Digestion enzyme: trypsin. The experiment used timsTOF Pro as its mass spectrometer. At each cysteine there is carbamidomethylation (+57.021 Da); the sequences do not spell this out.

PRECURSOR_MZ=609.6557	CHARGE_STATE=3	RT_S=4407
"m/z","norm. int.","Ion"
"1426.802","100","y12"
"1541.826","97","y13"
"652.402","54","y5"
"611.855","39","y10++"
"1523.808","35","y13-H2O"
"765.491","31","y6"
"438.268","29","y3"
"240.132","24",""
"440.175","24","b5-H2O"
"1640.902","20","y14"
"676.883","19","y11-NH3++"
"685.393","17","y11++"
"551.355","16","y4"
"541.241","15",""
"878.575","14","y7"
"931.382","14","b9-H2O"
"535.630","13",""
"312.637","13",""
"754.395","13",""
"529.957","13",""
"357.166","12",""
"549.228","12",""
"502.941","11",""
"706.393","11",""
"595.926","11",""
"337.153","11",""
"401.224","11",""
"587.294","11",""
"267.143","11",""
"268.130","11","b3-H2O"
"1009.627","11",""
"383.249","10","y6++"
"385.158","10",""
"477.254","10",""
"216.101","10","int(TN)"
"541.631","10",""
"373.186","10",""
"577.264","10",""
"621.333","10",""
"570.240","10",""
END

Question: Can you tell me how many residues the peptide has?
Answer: 16 residues.

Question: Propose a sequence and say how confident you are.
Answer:
  EGVDGFTNEIITLYKK	99%

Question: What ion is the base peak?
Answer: Assignment for m/z 1426.802: y12, i.e. the last 12 residues (GFTNEIITLYKK), charge 1+.